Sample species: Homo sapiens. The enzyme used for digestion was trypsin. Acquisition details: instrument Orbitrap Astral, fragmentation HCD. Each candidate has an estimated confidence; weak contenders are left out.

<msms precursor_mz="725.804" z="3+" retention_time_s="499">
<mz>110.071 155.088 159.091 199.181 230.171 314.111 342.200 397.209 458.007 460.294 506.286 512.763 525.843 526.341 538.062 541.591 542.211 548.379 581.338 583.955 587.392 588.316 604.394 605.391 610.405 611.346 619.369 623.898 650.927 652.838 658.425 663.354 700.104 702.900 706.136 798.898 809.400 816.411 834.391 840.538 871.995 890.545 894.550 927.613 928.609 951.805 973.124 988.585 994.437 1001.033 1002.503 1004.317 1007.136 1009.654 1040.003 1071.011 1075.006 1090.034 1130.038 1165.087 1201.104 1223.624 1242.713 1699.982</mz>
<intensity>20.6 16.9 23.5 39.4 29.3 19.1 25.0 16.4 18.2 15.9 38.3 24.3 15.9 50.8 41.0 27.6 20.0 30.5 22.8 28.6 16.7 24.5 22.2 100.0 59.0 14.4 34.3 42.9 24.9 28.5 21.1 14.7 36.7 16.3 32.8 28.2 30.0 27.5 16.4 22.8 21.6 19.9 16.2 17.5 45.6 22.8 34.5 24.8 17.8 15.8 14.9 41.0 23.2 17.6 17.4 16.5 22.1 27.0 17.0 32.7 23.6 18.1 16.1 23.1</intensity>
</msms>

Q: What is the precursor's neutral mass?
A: 2174.390 Da, from (m/z − 1.00728) × 3.

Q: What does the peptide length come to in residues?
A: Residue count: 12.

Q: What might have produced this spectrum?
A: [TMTpro]-SNLK[TMTpro]PVPLIGPK[TMTpro]
Probability: 0.99

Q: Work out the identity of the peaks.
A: 605.391 [y3] | 526.341 [b4²⁺] | 928.609 [y6] | 506.286 [b2] | 619.369 [b3]

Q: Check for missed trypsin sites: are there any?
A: Missed sites: 0.

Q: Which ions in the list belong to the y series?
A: y3 and y6.

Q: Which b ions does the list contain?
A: b2, b3 and b4.

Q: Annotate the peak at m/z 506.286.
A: Ion b2 is the peak at m/z 506.286: the first 2 residues (SN), charge 1+.